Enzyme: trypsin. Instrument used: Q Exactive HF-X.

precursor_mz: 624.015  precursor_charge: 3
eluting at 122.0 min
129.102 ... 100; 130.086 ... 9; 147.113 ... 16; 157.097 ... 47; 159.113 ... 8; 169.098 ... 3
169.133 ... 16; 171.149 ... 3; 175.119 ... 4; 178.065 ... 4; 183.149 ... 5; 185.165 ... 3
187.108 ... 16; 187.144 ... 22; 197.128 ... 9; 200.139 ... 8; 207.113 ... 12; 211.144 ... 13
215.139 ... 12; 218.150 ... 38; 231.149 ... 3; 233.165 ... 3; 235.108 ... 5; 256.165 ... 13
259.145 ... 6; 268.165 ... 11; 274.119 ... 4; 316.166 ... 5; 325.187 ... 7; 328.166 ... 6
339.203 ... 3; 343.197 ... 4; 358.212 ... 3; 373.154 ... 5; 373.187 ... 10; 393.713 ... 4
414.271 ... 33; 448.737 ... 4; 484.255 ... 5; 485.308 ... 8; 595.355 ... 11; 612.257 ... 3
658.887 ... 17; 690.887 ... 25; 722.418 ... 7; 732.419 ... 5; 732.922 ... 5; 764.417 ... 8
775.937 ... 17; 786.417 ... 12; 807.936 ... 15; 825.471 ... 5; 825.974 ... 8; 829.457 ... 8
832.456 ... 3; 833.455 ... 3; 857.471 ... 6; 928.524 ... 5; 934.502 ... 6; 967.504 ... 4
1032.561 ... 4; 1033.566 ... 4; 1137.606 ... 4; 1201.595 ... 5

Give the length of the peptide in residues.
The peptide has 18 residues.

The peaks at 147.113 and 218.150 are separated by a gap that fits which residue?
The distance between the peaks is 71.037, which fits the residue mass of alanine (A), 71.037.

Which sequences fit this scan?
- GVVSFPIRVEPGM(+15.99)APVAK - good

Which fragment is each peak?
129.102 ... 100 [a2]; 130.086 ... 9 [y1-NH3]; 147.113 ... 16 [y1]; 157.097 ... 47 [b2]; 159.113 ... 8 [y3++]; 169.098 ... 3 [AP internal]
169.133 ... 16 [PV-CO internal]; 171.149 ... 3 [unassigned]; 175.119 ... 4 [unassigned]; 178.065 ... 4 [unassigned]; 183.149 ... 5 [PI-CO internal]; 185.165 ... 3 [unassigned]
187.108 ... 16 [VS internal]; 187.144 ... 22 [unassigned]; 197.128 ... 9 [PV internal]; 200.139 ... 8 [y2-H2O]; 207.113 ... 12 [SF-CO internal]; 211.144 ... 13 [PI internal]
215.139 ... 12 [unassigned]; 218.150 ... 38 [y2]; 231.149 ... 3 [unassigned]; 233.165 ... 3 [unassigned]; 235.108 ... 5 [SF internal]; 256.165 ... 13 [b3]
259.145 ... 6 [unassigned]; 268.165 ... 11 [APV internal]; 274.119 ... 4 [unassigned]; 316.166 ... 5 [unassigned]; 325.187 ... 7 [b4-H2O]; 328.166 ... 6 [unassigned]
339.203 ... 3 [APVA internal]; 343.197 ... 4 [b4]; 358.212 ... 3 [FPI internal]; 373.154 ... 5 [PGM(+15.99)A internal]; 373.187 ... 10 [unassigned]; 393.713 ... 4 [y8++]
414.271 ... 33 [y4]; 448.737 ... 4 [unassigned]; 484.255 ... 5 [unassigned]; 485.308 ... 8 [y5]; 595.355 ... 11 [PIRVE internal]; 612.257 ... 3 [unassigned]
658.887 ... 17 [y13-CH4SO++]; 690.887 ... 25 [y13++]; 722.418 ... 7 [y8-CH4SO]; 732.419 ... 5 [y14-CH4SO++]; 732.922 ... 5 [y14-CH4SO++ isotope]; 764.417 ... 8 [y14++]
775.937 ... 17 [y15-CH4SO++]; 786.417 ... 12 [y8]; 807.936 ... 15 [y15++]; 825.471 ... 5 [y16-CH4SO++]; 825.974 ... 8 [y16-CH4SO++ isotope]; 829.457 ... 8 [unassigned]
832.456 ... 3 [unassigned]; 833.455 ... 3 [unassigned]; 857.471 ... 6 [y16++]; 928.524 ... 5 [unassigned]; 934.502 ... 6 [unassigned]; 967.504 ... 4 [unassigned]
1032.561 ... 4 [unassigned]; 1033.566 ... 4 [unassigned]; 1137.606 ... 4 [unassigned]; 1201.595 ... 5 [unassigned]

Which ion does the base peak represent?
That's a2 at m/z 129.102, in other words the first 2 residues (GV), charge 1+, minus CO.

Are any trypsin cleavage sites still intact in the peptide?
The missed-cleavage count is 1, with no cut after R8.

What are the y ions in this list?
y1, y2, y3, y4, y5, y8, y13, y14, y15 and y16.

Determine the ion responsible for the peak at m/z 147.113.
The ion at m/z 147.113 is y1, corresponding to the last residue (K), charge 1+.